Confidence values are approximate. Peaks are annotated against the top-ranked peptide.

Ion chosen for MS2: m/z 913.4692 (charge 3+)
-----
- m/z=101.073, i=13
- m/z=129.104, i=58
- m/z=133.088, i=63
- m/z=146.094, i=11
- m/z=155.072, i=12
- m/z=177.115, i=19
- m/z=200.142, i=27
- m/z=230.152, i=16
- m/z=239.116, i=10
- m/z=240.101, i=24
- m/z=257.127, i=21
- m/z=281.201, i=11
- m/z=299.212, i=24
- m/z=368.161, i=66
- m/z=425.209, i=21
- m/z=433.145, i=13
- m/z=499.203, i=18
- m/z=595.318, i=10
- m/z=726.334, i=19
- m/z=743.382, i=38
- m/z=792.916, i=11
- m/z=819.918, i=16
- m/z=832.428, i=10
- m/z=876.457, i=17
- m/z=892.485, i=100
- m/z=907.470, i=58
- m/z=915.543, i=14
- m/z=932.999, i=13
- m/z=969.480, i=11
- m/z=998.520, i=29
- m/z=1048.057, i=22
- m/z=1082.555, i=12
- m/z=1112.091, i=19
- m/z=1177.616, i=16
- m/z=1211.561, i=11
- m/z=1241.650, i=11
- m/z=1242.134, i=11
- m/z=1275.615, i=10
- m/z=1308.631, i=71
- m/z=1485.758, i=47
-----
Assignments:
  425.209 y3
  595.318 y5
  1211.561 y10
  1308.631 y11
  819.918 y14 2+
  876.457 y15 2+
  932.999 y16 2+
  998.520 y17 2+
  1048.057 y18 2+
  1112.091 y19 2+
  1177.616 y20 2+
  1241.650 y21 2+
  257.127 b2
  129.104 y1-H2O
  239.116 b2-H2O
  240.101 b2-NH3
  368.161 b3-NH3
  499.203 b4-NH3
  726.334 b6-NH3
  969.480 b8-H2O
  1082.555 b9-H2O
  101.073 a1
  907.470 p-H2O 3+
  230.152 internal TK
Matches: {"QQQMQVMIITTKPEEMVQGIYDK": "near certain"}
Molecular formula: C118H196N30O38S3; Precursor error: +13.5 ppm; Bond coverage: 12 of 22; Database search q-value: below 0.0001; Order not shown by the fragments: T10-K12, E14-Q18, G19-I20, Y21-K23

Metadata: Recorded for this sample: material: bacterial cells; medium: meat simulation medium; time: exponential growth phase. The protease here was trypsin. Spectra were acquired by HCD fragmentation; the instrument was Q Exactive HF-X.